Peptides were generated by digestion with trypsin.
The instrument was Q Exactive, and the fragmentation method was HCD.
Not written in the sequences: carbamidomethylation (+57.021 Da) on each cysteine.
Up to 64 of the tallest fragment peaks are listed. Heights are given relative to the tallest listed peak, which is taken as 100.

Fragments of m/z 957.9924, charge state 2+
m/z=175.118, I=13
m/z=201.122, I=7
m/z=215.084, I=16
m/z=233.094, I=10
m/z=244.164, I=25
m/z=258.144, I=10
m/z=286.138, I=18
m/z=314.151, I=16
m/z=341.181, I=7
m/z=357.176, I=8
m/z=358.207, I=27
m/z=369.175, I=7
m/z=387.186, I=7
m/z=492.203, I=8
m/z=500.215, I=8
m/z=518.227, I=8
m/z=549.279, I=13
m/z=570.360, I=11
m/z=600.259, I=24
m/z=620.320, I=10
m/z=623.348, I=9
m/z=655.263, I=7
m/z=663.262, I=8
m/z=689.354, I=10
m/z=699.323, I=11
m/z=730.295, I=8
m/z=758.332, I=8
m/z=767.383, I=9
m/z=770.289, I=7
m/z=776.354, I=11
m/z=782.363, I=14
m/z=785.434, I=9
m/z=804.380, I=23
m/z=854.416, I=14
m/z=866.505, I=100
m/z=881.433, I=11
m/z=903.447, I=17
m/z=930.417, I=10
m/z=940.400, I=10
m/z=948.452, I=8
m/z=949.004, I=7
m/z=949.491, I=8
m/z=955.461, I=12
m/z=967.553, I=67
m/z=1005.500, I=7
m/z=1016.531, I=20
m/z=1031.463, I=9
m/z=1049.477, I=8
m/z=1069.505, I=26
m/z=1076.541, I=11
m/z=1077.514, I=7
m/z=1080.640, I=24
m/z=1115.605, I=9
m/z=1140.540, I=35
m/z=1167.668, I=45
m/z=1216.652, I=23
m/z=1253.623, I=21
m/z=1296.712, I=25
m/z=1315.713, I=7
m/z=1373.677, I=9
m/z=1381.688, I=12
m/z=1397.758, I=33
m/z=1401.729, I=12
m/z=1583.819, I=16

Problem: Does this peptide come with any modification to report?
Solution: No.

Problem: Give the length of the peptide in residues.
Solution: Residue count: 18.

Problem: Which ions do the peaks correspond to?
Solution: 201.122 is internal TV, 215.084 is b2-H2O, 233.094 is b2, 244.164 is y2, 258.144 is internal TVG, 286.138 is internal VGE, 314.151 is b3-H2O, 341.181 is y3-NH3, 358.207 is y3, 387.186 is internal TVGE, 500.215 is b5-H2O, 518.227 is b5, 570.360 is y5, 623.348 is internal PAQLVN, 866.505 is y8, 930.417 is b9-H2O, 967.553 is y9, 1031.463 is b10-H2O, 1049.477 is b10, 1080.640 is y10, 1167.668 is y11, 1296.712 is y12, 1397.758 is y13, 1583.819 is y15

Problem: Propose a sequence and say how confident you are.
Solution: {"MTVGETESLTPAQLVNPK": 0.99}

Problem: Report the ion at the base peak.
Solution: What appears at m/z 866.505 is y8, namely the last 8 residues (PAQLVNPK), charge 1+.

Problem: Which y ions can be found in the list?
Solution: y2, y3, y5, y8, y9, y10, y11, y12, y13 and y15.

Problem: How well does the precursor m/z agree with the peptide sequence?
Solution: Theoretical m/z = 957.9957, thus error = -3.4 ppm.